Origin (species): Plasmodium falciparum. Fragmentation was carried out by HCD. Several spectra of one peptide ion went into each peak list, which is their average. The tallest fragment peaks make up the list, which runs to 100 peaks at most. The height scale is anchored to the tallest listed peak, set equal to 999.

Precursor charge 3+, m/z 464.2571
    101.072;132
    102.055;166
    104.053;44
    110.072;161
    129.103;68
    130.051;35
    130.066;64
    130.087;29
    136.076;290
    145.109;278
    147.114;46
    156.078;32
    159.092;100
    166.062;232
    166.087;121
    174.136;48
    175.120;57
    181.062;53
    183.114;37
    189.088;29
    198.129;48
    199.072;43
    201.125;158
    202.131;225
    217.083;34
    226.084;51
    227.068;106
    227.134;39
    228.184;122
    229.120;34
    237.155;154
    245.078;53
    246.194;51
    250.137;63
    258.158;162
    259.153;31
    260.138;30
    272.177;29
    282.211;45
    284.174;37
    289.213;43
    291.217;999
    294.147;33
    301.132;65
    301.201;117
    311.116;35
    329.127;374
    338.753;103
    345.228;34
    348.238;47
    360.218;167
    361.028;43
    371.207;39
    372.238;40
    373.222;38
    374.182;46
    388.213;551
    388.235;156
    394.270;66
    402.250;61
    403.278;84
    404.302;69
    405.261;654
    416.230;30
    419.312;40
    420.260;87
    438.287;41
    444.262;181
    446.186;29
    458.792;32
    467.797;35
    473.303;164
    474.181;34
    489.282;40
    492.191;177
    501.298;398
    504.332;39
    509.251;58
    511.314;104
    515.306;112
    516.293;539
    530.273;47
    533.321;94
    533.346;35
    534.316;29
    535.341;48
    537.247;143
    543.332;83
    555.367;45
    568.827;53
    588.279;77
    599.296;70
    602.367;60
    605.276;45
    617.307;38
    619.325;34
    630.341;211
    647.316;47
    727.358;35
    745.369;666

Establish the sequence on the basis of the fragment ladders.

With m/z 464.2571 and charge 3+, the precursor has a neutral mass of 1389.749 Da.

Starting from water plus a proton (19.018), the y series reads from the C-terminus:
y1 291.217: +272.199 = K(+144.10)
y2 405.261: +114.044 = N
y3 533.321: +128.060 = Q
Delta (MH+ - last y): 857.44 = a stretch that the mass alone does not identify

The b ladder begins at 1.007 (a proton) and is read from the N-terminus:
b1 202.131: +201.124 = G with the terminal +144.10
b2 388.213: +186.082 = W
b3 501.298: +113.085 = L/I
b4 630.341: +129.043 = E
b5 745.369: +115.028 = D

b 745.369 plus y 533.321 differs from the neutral mass plus two protons by 113.07 = L/I

The matched peptide reads (+144.10)-GWIEDIQNK(+144.10) and has a calculated mass of 1389.750 Da. Note that the steps do not separate L from I.

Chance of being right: 0.99
Interpreted peaks:
y1	291.217
b5	745.369
y2	405.261
b2	388.213
y3-NH3	516.293
b3	501.298
whole tag	145.109
b1	202.131
b4	630.341
a2	360.218
E immonium	102.055
a3	473.303
int(DI-CO)	201.125
y2-NH3	388.235
Q immonium	101.072
y3-H2O	515.306
int(ED-H2O)	227.068
W immonium	159.092
y3	533.321
int(ED)	245.078
a1	174.136
b5-H2O	727.358
int(ED-CO)	217.083
int(DI)	229.120
y3 iso1	534.316